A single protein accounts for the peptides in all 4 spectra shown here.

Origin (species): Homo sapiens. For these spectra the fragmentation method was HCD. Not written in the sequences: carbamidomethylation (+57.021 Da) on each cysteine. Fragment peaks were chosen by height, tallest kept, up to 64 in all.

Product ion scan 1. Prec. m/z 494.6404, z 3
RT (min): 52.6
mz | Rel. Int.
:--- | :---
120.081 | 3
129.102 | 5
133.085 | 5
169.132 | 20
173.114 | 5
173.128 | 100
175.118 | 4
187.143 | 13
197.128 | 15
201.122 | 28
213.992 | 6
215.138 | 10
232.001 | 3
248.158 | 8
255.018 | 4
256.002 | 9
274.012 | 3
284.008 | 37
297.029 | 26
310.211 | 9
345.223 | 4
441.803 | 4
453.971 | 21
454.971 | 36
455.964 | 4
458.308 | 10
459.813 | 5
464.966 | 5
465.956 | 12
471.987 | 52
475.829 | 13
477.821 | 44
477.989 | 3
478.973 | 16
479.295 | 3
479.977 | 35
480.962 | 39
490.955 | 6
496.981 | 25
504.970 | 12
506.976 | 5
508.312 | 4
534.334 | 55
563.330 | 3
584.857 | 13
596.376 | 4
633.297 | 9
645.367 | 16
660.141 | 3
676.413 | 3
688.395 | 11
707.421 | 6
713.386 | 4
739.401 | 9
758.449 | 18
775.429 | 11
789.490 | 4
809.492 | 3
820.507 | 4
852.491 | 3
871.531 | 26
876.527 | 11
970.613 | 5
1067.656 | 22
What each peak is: y2 = 248.158 | y4 = 508.312 | y5 = 645.367 | y6 = 758.449 | y7 = 871.531 | y8 = 970.613 | y9 = 1067.656 | y9^2+ = 534.334 | y10^2+ = 584.857 | b2 = 201.122 | y1-18 = 129.102 | a2 = 173.128 | int. PVL = 310.211 | int. PVLLHF = 707.421 | immonium F = 120.081
Best match: TVITPVLLHFITK
Conf.: high
Also possible: n/a

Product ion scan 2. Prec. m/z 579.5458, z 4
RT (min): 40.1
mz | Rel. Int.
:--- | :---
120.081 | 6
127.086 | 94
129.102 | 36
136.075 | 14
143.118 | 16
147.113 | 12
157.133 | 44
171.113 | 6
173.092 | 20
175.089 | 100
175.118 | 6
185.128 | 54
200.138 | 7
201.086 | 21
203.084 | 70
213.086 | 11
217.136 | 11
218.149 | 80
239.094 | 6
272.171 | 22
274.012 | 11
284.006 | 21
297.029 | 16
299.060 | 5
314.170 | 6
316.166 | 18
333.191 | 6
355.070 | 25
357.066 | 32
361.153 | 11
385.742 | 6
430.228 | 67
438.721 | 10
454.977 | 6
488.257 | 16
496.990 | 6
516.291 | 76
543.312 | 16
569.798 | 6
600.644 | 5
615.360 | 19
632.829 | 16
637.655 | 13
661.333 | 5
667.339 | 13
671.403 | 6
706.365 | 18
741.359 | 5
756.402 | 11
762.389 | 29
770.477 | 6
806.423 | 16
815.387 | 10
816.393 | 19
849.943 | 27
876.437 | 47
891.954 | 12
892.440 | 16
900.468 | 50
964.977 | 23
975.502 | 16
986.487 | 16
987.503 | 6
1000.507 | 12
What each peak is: y1 = 147.113 | y2 = 218.149 | y4 = 430.228 | y5 = 543.312 | y6 = 671.403 | y7 = 770.477 | y7^2+ = 385.742 | y11^2+ = 632.829 | y12^2+ = 706.365 | y14^2+ = 806.423 | y15^2+ = 849.943 | y16^2+ = 900.468 | y16^3+ = 600.644 | y17^2+ = 964.977 | y18^2+ = 1000.507 | y18^3+ = 667.339 | b2 = 203.084 | b3 = 316.166 | y1-18 = 129.102 | y2-18 = 200.138 | y16-17^2+ = 891.954 | a2 = 175.089 | int. LA-28 = 157.133 | int. AE-28 = 173.092 | int. LA = 185.128 | int. AE = 201.086 | int. PD = 213.086 | int. LAE = 314.170 | immonium F = 120.081
Best match: AMLAETSTVFHQNDVKIPDAK
Conf.: high
Also possible: n/a

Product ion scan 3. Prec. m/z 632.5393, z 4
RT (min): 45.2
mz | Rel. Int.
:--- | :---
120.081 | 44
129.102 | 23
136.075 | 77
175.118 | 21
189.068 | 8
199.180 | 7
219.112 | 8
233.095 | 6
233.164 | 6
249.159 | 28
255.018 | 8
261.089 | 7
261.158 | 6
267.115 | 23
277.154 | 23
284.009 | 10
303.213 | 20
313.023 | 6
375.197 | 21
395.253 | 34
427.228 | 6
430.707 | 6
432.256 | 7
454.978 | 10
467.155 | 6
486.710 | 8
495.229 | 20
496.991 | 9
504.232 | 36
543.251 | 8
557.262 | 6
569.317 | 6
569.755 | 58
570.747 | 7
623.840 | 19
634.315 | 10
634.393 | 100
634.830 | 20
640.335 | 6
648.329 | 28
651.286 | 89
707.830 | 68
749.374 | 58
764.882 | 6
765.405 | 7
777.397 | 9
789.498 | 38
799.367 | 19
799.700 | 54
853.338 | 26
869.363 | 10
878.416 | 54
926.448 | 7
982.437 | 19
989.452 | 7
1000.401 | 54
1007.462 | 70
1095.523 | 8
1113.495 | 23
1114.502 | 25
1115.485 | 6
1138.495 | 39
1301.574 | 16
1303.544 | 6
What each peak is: y1 = 175.118 | y2 = 303.213 | y3 = 432.256 | y5 = 648.329 | y6 = 749.374 | y6^2+ = 375.197 | y7 = 878.416 | y8 = 1007.462 | y8^2+ = 504.232 | y9 = 1138.495 | y9^2+ = 569.755 | y10 = 1301.574 | y10^2+ = 651.286 | y11^2+ = 707.830 | y19^3+ = 799.367 | b2 = 189.068 | b4 = 467.155 | b7 = 853.338 | b8 = 1000.401 | b9 = 1113.495 | y7-18^2+ = 430.707 | y8-18 = 989.452 | y8-18^2+ = 495.229 | int. ME-28 = 233.095 | int. FI-28 = 233.164 | int. LY-28 = 249.159 | int. ME = 261.089 | int. FI = 261.158 | int. LY = 277.154 | immonium F = 120.081 | immonium Y = 136.075 | y19^3+ 13C = 799.700 | b9 13C = 1114.502
Best match: MGYDKEEFILYMEETSEEKR
Conf.: high
Also possible: n/a

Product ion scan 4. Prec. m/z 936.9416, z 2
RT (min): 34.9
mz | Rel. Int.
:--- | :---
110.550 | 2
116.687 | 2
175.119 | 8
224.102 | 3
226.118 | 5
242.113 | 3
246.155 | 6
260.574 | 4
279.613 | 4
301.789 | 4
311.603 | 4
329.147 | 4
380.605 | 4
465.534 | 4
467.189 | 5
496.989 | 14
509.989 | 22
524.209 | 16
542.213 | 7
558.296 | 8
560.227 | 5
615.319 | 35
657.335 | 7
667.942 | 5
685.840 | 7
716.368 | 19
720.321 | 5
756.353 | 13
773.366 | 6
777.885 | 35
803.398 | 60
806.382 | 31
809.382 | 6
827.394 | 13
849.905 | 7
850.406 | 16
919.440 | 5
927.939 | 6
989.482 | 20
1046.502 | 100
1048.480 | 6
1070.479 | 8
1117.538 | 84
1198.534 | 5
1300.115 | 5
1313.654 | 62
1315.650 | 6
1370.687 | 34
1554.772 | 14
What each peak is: y1 = 175.119 | y2 = 246.155 | y6 = 558.296 | y7 = 615.319 | y8 = 716.368 | y9 = 803.398 | y10 = 989.482 | y11 = 1046.502 | y12 = 1117.538 | y14 = 1313.654 | y14^2+ = 657.335 | y15 = 1370.687 | y15^2+ = 685.840 | y17 = 1554.772 | y17^2+ = 777.885 | y18^2+ = 806.382 | y19^2+ = 849.905 | b7 = 560.227 | b9 = 756.353 | b10 = 827.394 | b12 = 1070.479 | b7-18 = 542.213 | b10-18 = 809.382 | p-18^2+ = 927.939 | int. SGP-18 = 224.102 | int. SGP = 242.113 | int. SSGP = 329.147
Best match: SSSGPSGPVAGWSTGPSGAAR
Conf.: high
Also possible: n/a

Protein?
Transmembrane protein 70, mitochondrial (TMEM70, Q9BUB7).

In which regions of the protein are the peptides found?
SSSGPSGPVAGWSTGPSGAAR (41-61), TVITPVLLHFITK (152-164), AMLAETSTVFHQNDVKIPDAK (186-206), MGYDKEEFILYMEETSEEKR (236-255).

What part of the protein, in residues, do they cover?
In residues: 75 of 260, or 29%.